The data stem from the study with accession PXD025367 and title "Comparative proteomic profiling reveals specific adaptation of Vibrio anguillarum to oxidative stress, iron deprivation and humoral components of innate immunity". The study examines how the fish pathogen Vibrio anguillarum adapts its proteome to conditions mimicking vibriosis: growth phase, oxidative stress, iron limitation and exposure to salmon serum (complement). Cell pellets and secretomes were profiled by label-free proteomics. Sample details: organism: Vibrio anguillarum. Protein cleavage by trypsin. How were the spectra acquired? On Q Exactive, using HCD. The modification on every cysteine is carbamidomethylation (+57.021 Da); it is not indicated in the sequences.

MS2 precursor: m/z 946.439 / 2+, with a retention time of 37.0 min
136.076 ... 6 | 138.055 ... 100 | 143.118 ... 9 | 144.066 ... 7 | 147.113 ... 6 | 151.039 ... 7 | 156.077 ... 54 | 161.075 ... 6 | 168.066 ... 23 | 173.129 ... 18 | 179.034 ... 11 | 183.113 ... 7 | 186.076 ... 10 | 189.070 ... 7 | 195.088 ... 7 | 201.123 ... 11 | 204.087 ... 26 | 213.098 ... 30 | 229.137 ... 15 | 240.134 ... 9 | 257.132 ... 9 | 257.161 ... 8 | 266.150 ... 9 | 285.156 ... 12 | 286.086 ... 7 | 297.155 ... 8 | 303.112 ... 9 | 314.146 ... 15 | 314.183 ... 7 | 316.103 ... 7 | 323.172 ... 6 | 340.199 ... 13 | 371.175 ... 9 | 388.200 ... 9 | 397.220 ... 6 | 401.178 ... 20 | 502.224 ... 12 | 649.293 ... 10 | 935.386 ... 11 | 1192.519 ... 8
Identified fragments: {"156.077": "y1 +H", "213.098": "y2 +G", "314.146": "y3 +T", "401.178": "y4 +S", "502.224": "y5 +T", "649.293": "y6 +F", "935.386": "y10", "1192.519": "y13 +GSL", "189.070": "b2 +GM", "303.112": "b4 +GG", "195.088": "y2-H2O", "161.075": "a2", "285.156": "int(GGLG)"}
Likeliest peptide: GMGGLGGGLGSLGGGDFTSTGH
Confidence: 90%
Monoisotopic mass: 1890.8530 Da
Explained intensity: 36%
Backbone bonds with an ion: 10 of 21
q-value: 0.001
Neutral mass: 1890.863 Da
Cleavage: one end was not made by the enzyme